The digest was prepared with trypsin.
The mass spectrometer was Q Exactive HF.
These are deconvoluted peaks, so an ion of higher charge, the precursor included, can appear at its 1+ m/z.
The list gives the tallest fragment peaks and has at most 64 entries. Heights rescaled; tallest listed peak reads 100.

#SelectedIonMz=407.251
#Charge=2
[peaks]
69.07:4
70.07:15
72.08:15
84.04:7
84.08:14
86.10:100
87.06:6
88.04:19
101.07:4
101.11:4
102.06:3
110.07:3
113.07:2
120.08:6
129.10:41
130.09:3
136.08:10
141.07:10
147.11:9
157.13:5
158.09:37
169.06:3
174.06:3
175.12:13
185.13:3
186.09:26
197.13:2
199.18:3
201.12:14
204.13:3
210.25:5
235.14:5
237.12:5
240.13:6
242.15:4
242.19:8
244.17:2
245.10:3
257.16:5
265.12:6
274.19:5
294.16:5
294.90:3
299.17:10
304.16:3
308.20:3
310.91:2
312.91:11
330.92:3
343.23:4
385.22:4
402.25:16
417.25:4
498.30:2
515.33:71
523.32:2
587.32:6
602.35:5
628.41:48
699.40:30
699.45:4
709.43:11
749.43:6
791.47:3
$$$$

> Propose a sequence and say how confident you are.
1. NAILQVR, probability 0.99

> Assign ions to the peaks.
V immonium	72.08
Q-17 immonium	84.04
L/I immonium	86.10
a1	87.06
Q immonium	101.07
int(AI-28)	157.13
a2	158.09
b2-17	169.06
y1	175.12
int(AI)	185.13
b2	186.09
int(LQ)	242.15
y2-17	257.16
y2	274.19
b3	299.17
y3-17	385.22
y3	402.25
y4-17	498.30
y4	515.33
y5	628.41
y6	699.45

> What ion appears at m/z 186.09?
Peak at m/z 186.09, assigned b2: the first 2 residues (NA), charge 1+.

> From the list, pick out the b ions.
b2 and b3.